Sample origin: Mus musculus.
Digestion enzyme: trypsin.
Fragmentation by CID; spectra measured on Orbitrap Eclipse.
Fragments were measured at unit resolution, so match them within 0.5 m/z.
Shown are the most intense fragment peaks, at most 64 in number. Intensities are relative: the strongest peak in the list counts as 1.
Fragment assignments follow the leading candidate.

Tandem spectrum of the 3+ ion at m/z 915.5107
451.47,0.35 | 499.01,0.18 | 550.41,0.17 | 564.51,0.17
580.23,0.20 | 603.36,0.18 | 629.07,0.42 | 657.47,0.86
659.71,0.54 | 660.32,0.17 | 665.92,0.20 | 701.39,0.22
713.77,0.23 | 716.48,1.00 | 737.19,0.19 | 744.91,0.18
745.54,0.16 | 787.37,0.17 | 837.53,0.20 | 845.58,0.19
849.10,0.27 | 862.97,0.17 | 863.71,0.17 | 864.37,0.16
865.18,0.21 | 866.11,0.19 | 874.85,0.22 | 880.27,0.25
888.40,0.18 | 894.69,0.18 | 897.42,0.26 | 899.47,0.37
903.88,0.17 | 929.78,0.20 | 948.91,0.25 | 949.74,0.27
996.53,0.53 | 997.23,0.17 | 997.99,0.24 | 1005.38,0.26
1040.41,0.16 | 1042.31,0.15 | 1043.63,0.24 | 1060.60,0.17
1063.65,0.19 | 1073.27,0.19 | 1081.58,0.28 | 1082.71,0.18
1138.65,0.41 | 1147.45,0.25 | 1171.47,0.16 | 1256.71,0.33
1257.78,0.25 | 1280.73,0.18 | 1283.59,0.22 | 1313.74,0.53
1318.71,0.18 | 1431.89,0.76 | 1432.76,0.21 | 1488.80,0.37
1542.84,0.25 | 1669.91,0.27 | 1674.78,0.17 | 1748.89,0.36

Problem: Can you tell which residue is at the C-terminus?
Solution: Lysine (K)

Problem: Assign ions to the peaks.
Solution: 451.47 [y1]; 499.01 [y6++]; 564.51 [y2]; 603.36 [b3]; 629.07 [y8++]; 657.47 [y9++]; 659.71 [b9++]; 713.77 [y10++]; 716.48 [b10++]; 744.91 [b11++]; 787.37 [y11++ or a5]; 874.85 [b13++]; 899.47 [y5]; 996.53 [y6]; 1005.38 [b15++]; 1040.41 [b16++]; 1043.63 [b7]; 1138.65 [b18-H2O++]; 1171.47 [b8]; 1256.71 [y8]; 1257.78 [y8 isotope]; 1313.74 [y9]; 1318.71 [b9]; 1431.89 [b10]; 1432.76 [b10 isotope]; 1488.80 [b11]; 1748.89 [b13]

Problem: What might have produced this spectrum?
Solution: [+304.2071]-ANLPDLDQFLGPYPYATLK[+304.2071]
Assignment confidence: high
Other contenders: none

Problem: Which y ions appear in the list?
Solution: y1, y2, y5, y6, y8, y9 and y10.

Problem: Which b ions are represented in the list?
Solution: b3, b7, b8, b9, b10, b11, b13, b15 and b16.

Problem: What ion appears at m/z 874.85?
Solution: Assignment for m/z 874.85: b13++, i.e. the first 13 residues (ANLPDLDQFLGPY), charge 2+.